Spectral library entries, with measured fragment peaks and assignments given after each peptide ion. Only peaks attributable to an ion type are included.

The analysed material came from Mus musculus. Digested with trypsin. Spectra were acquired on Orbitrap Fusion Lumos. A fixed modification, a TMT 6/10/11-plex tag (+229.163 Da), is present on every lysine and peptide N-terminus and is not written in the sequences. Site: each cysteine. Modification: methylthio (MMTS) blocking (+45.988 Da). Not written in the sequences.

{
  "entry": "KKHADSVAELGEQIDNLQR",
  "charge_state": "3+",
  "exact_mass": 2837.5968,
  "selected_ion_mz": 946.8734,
  "mz": [102.055,110.071,175.119,230.170,286.150,303.177,472.846,513.279,530.305,541.376,576.895,587.427,634.408,645.330,677.924,727.458,758.414,762.977,827.498,827.999,884.041,884.539,886.471,912.548,941.202,977.073,1015.516,1041.102,1041.600,1072.536,1155.157,1155.657,1185.623,1314.663,1315.665,1385.701,1571.803,1572.799],
  "abundance": [6,8,35,100,6,6,5,7,70,23,11,9,97,5,19,24,7,25,33,38,10,16,14,9,21,17,7,8,15,28,12,31,19,9,9,11,14,20],
  "assignment": ["E immonium","H immonium","y1+","whole tag","y2-NH3+","y2+","b2++","y4-NH3+","y4+","b3++","b4++","b1+","b5++","y5+","b6++","b7++","y6+","b8++","b9++","b9++ M+1","b10++","b10++ M+1","y7+","b11++","precursor-NH3+++","b12++","y8+","b13++","b13++ M+1","y9+","b15++","b15++ M+1","y10+","y11+","y11+ M+1","y12+","y14+","y14+ M+1"]
}
Probability correct: 99%

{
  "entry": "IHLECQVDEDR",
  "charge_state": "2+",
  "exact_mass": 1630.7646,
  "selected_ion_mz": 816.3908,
  "mz": [102.055,110.071,158.092,175.119,223.155,227.066,230.170,245.077,251.150,273.119,278.063,290.146,315.259,343.254,362.182,380.193,401.178,419.189,436.222,452.318,480.313,500.251,517.188,534.214,565.403,593.397,607.300,633.284,645.266,694.444,722.440,761.344,807.383,871.435,910.338,971.501,999.494,1021.370,1039.380,1098.561,1152.464,1213.589,1289.521,1342.633,1457.653],
  "abundance": [4,18,6,41,6,7,100,3,10,5,3,20,35,42,5,4,6,41,5,8,34,7,5,4,5,16,3,4,7,4,22,7,5,10,20,4,11,3,26,7,26,16,40,3,7],
  "assignment": ["E immonium","H immonium","y1-NH3+","y1+","int. HL-CO","int. DE-H2O","whole tag","int. DE","int. HL","y2-NH3+","int. CQ","y2+","a1+","b1+","int. HLE-H2O","int. HLE","y3-H2O+","y3+","b5++","a2+","b2+","b6++","y4-NH3+","y4+","a3+","b3+","b8++","y5+","y10++","a4+","b4+","y6+","precursor-H2O++","b5+","y7+","a6+","b6+","y8-H2O+","y8+","b7+","y9+","b8+","y10+","b9+","b10+"]
}
Probability correct: 99%

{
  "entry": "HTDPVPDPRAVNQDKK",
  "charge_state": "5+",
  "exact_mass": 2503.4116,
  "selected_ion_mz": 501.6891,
  "mz": [169.133,184.118,185.092,197.128,213.087,225.637,230.170,234.642,254.161,283.150,292.155,339.234,340.682,367.229,367.271,376.276,468.276,488.813,505.312,545.835,565.293,576.006,583.304,595.370,630.888,641.379,680.357,751.430,757.465,779.426],
  "abundance": [7,2,1,1,6,2,11,2,1,6,21,1,7,5,5,2,2,1,100,2,3,2,33,2,6,2,4,1,3,4],
  "assignment": ["int. PV-CO","b1++","int. DP-CO","int. PV","int. DP","b2-H2O++","whole tag","b2++","int. PR","b3-H2O++","b3++","a1+","b4++","b1+","y2++","y1+","b2+","y4++","y9+++","y5++","b3-H2O+","y11+++","b3+","y6++","y7++","y13+++","b4+","a5+","y9++","b5+"]
}
Probability correct: 99%

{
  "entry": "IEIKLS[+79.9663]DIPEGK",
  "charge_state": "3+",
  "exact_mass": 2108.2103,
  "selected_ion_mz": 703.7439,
  "mz": [102.055,230.170,315.259,330.200,343.254,376.276,433.297,471.823,472.297,528.366,562.340,562.875,563.378,585.380,620.390,620.891,642.362,659.393,669.378,671.085,676.932,772.477,789.977,835.000,835.502,887.502,956.525,1069.608,1239.771],
  "abundance": [7,77,10,6,16,33,36,10,17,8,8,10,10,5,86,94,8,72,7,100,19,45,5,6,10,5,6,5,5],
  "assignment": ["E immonium","whole tag","a1+","y4++","b1+","y1+","y2+","b4++","b2+","b5++","y3+","b6-H3PO4++","b6-H3PO4++ M+1","b3+","b7-H3PO4++","b7-H3PO4++ M+1","y4-NH3+","y4+","b7++","precursor-H3PO4+++","b8-H3PO4++","y5+","b10-H3PO4++","y11-H3PO4++","y11-H3PO4++ M+1","y6+","y7-H3PO4+","y8-H3PO4+","b7-H3PO4+"]
}
Probability correct: 99%

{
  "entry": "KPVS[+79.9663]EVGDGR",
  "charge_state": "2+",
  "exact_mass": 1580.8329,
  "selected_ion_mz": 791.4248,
  "mz": [175.119,230.170,232.140,329.157,347.167,404.189,491.306,503.258,559.434,587.429,626.870,632.301,742.436,783.550,852.572,897.443,981.615,1137.705,1252.731],
  "abundance": [2,8,21,2,1,1,1,2,3,14,2,1,100,1,1,9,2,1,9],
  "assignment": ["y1+","whole tag","y2+","y3-H2O+","y3+","y4+","b5-H3PO4++","y5+","a1+","b1+","b8-H3PO4++","y6+","precursor-H3PO4++","b3+","b4-H3PO4+","y9-H3PO4+","b5-H3PO4+","b7-H3PO4+","b8-H3PO4+"]
}
Probability correct: 99%